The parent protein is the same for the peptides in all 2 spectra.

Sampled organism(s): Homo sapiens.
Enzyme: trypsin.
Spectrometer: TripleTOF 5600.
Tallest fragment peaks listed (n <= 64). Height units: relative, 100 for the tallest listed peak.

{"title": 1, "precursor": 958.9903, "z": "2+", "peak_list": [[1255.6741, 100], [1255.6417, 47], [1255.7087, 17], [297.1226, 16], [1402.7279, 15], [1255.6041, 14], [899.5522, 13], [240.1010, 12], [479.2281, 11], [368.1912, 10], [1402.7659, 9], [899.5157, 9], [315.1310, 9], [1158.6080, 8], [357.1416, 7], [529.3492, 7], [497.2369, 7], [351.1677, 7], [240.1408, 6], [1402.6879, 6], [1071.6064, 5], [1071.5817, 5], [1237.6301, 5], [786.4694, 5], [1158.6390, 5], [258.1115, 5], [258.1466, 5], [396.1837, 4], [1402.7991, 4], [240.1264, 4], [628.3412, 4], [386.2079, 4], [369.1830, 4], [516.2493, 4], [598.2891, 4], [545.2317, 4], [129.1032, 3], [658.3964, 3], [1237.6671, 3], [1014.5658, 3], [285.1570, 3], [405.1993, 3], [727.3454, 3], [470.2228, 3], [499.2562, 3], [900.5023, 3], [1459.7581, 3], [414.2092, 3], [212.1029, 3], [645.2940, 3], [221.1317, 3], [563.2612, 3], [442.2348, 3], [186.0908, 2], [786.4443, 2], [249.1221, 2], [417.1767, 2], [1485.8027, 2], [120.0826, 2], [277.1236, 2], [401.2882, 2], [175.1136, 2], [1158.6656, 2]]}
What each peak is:
401.2882: y_3 +LIR
529.3492: y_4 +Q
658.3964: y_5 +E
786.4443: y_6 +Q
899.5157: y_7 +I
1014.5658: y_8 +D
1071.5817: y_9 +G
1158.6080: y_10 +S
1255.6741: y_11 +P
628.3412: y_11++
1402.7279: y_12 +F
258.1115: b_2 +EQ
315.1310: b_3 +G
1237.6671: y_11-H2O
240.1010: b_2-H2O
297.1226: b_3-H2O
396.1837: b_4-H2O
497.2369: b_5-H2O
645.2940: b_6-NH3
249.1221: int TF
258.1466: int GVT
285.1570: int QGV
357.1416: int PSGD
386.2079: int QGVT
470.2228: int PSGDI
499.2562: int IQEQ
598.2891: int PSGDIQ
120.0826: imm(F)
Peptide: EQGVTFPSGDIQEQLIR
Conf.: near certain

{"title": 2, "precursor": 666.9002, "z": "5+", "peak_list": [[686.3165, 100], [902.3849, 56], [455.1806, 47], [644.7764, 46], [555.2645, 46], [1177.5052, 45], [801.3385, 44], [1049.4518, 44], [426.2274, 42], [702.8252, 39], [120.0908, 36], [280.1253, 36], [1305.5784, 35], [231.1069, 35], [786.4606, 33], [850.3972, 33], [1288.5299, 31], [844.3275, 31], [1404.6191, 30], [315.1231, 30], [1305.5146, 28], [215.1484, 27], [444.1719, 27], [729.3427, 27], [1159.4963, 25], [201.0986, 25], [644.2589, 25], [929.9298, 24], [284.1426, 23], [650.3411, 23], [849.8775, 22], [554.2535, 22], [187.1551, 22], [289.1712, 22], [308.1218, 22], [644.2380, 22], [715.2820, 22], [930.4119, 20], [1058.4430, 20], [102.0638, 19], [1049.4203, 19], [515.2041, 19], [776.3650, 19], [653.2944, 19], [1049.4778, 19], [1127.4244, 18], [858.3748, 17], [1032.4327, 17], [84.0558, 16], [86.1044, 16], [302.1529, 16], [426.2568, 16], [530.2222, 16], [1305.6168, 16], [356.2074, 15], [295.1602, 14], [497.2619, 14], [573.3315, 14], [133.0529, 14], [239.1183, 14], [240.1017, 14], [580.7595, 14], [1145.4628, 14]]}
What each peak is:
426.2274: y_3 +HNR
555.2645: y_4 +E
686.3165: y_5 +M
801.3385: y_6 +D
902.3849: y_7 +T
1049.4518: y_8 +F
1177.5052: y_9 +Q
1305.5784: y_10 +Q
653.2944: y_10++
1404.6191: y_11 +V
702.8252: y_11++
776.3650: y_12++ +F
849.8775: y_13++ +F
729.3427: b_7
858.3748: b_8 +E
1058.4430: b_10 +AE
1159.4963: b_11 +T
1288.5299: b_12 +E
1032.4327: y_8-NH3
644.7764: y_10-NH3++
455.1806: int C[+57.0215]FF
644.2380: int PGC[+57.0215]EAE
Peptide: LTPGC[+57.0215]EAEAETEAIC[+57.0215]FFVQQFTDMEHNR
Conf.: near certain

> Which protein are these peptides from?
Fatty acid synthase (FASN, P49327).